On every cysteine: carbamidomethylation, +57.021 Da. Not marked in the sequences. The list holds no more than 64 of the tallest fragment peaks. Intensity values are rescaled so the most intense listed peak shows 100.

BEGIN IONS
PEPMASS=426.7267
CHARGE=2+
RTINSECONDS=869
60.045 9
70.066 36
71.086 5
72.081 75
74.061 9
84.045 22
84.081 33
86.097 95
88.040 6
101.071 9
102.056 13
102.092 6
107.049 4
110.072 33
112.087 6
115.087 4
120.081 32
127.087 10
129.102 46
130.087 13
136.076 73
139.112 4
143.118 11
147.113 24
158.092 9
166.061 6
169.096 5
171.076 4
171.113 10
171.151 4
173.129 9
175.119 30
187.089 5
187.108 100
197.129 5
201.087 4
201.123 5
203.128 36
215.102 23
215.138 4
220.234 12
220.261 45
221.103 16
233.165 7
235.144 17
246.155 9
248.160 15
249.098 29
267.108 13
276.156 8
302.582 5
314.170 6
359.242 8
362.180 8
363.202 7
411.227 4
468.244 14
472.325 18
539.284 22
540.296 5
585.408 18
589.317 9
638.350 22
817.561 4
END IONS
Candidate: DVVAGYTK
ID confidence: high
Modified residues: none; Monoisotopic mass: 851.4389 Da; Share of listed intensity explained: 42%; Cleavages seen: 6 of 7; Observed mass: 851.439 Da
Interpreted peaks: 72.081 is Imm-V, 74.061 is Imm-T, 84.081 is Imm-K-NH3, 88.040 is a1, 129.102 is y1-H2O, 130.087 is y1-NH3, 136.076 is Imm-Y, 147.113 is y1, 187.108 is a2, 215.102 is b2, 248.160 is y2, 314.170 is b3, 411.227 is y3, 468.244 is y4, 539.284 is y5, 638.350 is y6

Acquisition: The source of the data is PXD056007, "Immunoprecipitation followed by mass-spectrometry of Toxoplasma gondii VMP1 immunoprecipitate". Organism(s): Toxoplasma gondii RH. Sample conditions: strain: RH TIR1; material: tachyzoites grown in human foreskin fibroblasts; genotype: parental (RHTIR1); treatment: no auxin (IAA); time: 48 h post-infection; extract: anti-HA immunoprecipitate. The digestion used trypsin. Run on Q Exactive HF, fragmented with HCD.